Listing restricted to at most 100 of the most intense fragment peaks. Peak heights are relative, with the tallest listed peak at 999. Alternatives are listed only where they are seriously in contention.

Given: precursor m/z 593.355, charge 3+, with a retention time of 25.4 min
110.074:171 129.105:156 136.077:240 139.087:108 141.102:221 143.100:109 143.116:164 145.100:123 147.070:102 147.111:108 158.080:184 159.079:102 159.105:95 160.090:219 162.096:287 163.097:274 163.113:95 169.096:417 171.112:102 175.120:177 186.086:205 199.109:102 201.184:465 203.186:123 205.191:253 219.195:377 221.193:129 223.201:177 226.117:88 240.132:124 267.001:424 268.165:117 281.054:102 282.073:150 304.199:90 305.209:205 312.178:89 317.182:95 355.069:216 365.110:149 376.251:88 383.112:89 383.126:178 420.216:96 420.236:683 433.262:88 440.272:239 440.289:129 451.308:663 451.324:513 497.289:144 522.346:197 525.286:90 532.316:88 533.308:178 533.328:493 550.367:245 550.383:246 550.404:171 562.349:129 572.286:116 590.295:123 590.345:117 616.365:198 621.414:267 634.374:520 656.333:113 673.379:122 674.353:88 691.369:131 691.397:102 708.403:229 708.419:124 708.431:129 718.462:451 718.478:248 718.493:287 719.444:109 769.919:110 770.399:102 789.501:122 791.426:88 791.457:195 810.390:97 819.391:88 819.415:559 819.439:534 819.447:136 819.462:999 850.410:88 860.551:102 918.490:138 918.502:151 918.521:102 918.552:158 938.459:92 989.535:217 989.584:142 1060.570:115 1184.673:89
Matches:
* [+304.2054]-DLTGQVAAPAVK[+304.2054]	0.99
Mods: an iTRAQ 8-plex tag on the N-terminus and an iTRAQ 8-plex tag on K12
Monoisotopic mass: 1777.0559 Da
Explained intensity: 20%
Bond coverage: 11 of 11
Organism: Felis catus
Residues whose order the peaks leave open: none
Ion assignments:
y(1): 451.32
y(2): 550.38
y(3): 621.41
y(4): 718.48
y(5): 789.50
y(6): 860.55
b(1): 420.24
b(2): 533.33
b(3): 634.37
b(4): 691.40
b(5): 819.45
b(6): 918.52
b(3)-H2O: 616.37
b(4)-H2O: 673.38
a(5): 791.46

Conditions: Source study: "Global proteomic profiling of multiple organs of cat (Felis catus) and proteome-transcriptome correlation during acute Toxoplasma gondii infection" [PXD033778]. The origin of the sample is Felis catus. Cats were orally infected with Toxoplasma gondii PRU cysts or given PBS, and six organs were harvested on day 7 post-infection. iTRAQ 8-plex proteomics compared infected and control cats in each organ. The sample: time: 7 days post-infection. The enzyme used for digestion was trypsin. Acquired on TripleTOF 5600.